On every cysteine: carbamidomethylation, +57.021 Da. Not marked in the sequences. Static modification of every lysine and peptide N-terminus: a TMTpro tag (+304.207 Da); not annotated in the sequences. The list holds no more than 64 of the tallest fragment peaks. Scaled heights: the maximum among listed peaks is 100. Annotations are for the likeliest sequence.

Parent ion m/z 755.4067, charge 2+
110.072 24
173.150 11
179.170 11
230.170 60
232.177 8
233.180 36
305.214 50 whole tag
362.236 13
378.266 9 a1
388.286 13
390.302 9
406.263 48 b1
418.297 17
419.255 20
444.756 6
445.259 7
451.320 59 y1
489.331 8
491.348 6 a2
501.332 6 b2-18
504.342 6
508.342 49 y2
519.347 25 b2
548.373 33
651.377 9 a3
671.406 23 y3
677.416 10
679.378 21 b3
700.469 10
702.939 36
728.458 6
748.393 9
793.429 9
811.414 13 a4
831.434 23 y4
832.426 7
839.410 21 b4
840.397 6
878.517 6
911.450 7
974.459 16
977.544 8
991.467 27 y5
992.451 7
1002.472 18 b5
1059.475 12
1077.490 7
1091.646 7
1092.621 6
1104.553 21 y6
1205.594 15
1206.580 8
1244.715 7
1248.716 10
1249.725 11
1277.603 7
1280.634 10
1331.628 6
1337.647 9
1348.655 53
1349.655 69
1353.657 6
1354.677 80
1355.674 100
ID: TLCCYGK
Estimated confidence: almost certain
Alternatives: none in contention
Mods: only the fixed ones | Intensity explained: 34% | Backbone bonds with an ion: 6 of 6 | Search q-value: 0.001 | Measured neutral mass: 1508.799 Da | Order taken from the database: none

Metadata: Sample species: Homo sapiens. Experimental condition: material: cells; health: childhood B cell precursor acute lymphoblastic leukemia; extract: soluble protein after heat treatment; fraction: 56. The proteins underwent trypsin digestion. Instrument = Q Exactive HF; fragmentation = HCD.